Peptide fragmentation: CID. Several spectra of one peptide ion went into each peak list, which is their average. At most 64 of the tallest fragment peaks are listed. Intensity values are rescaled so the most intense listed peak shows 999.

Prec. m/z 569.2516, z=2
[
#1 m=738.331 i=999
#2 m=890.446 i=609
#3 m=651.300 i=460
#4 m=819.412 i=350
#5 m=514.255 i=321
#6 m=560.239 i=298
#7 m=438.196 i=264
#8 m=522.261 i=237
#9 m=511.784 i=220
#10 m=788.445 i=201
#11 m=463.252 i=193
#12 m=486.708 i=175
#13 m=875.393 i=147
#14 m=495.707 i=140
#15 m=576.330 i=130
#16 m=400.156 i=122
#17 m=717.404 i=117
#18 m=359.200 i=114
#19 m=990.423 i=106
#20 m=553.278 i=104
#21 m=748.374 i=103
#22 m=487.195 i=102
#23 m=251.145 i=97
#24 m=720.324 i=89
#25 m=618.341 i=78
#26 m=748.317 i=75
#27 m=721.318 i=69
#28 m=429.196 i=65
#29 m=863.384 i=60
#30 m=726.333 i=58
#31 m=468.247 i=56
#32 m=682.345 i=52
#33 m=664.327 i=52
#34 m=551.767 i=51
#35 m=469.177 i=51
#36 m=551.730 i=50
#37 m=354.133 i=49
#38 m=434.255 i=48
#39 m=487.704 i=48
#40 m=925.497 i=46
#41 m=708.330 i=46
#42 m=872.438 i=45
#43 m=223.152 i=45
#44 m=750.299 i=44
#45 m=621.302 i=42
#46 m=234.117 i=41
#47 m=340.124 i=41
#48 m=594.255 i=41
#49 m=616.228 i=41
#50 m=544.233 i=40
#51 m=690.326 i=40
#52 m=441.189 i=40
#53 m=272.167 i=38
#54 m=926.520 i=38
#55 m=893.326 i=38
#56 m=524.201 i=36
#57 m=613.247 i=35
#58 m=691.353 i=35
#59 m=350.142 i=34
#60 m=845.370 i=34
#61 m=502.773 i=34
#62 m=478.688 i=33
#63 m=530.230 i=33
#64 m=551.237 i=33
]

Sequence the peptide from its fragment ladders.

The neutral mass is 1136.489 Da for the 2+ precursor at m/z 569.2516.

From the C-terminus, the y series, with water plus one proton (19.018) as its origin:
y2 272.167: +253.149 = possibly P + R (order not shown)
y3 359.200: +87.033 = S
y4 522.261: +163.061 = Y
y5 651.300: +129.039 = E
y6 738.331: +87.031 = S
y7 875.393: +137.062 = H
y8 990.423: +115.030 = D
Step from the final y ion to the whole peptide (MH+): 147.07 = F

b-ion ladder, read starting at the N-terminus, from a single proton (1.007):
b? 400.156: +399.149 = residues not identified by this step
b? 487.195: +87.039 = S
b? 616.228: +129.033 = E

From these steps alone: FDHSEYS[gap 253.149].

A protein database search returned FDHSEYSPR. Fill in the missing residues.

253.149 = PR (calculated 253.154)
Calculated mass 1136.489 Da; observed 1136.489 Da.

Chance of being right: 0.99
Ions assigned:
  272.167 y2
  340.124 internal DHS
  354.133 internal HSE
  359.200 y3
  400.156 b3
  429.196 y7-H2O++
  438.196 y7++
  469.177 b4-H2O
  486.708 y8-H2O++
  487.195 b4
  495.707 y8++
  522.261 y4
  560.239 p-H2O++
  616.228 b5
  651.300 y5
  720.324 y6-H2O
  721.318 y6-NH3
  738.331 y6
  875.393 y7
  990.423 y8